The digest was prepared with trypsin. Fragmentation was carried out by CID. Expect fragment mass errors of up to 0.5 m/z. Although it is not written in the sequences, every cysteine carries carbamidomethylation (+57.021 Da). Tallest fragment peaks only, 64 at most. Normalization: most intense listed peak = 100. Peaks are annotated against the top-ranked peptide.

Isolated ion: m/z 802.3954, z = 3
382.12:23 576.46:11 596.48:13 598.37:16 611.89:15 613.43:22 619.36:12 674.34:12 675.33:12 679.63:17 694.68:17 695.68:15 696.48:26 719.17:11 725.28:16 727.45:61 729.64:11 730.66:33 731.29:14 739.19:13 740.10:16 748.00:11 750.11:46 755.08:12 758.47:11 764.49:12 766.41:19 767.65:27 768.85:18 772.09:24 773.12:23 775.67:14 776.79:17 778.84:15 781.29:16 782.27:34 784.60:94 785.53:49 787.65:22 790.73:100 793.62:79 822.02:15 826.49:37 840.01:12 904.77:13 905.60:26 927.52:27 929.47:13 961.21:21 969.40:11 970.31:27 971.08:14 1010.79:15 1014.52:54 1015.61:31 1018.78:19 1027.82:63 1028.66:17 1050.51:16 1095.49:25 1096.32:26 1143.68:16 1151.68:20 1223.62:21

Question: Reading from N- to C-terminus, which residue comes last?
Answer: Residue: lysine (K).

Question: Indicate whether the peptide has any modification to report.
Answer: Yes; a heavy SILAC label on K3, a heavy SILAC label on K9 and a heavy SILAC label on K21.

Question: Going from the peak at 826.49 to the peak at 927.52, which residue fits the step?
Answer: gap=101.03; residue=threonine (T); residue mass=101.05

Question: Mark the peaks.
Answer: 598.37: y5, 727.45: y6, 826.49: y7, 927.52: y8, 1014.52: y9, 748.00: y13²⁺, 905.60: y16²⁺, 970.31: y17²⁺, 1027.82: y18²⁺, 1095.49: y19²⁺, 782.27: b7, 696.48: b12²⁺, 740.10: b13²⁺, 790.73: b14²⁺, 840.01: b15²⁺, 1015.61: y9 isotope

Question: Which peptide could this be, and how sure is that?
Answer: TNK[Label:13C(6)15N(2)]DESVEK[Label:13C(6)15N(2)]NTESTVEETNVK[Label:13C(6)15N(2)] (confidence 99%)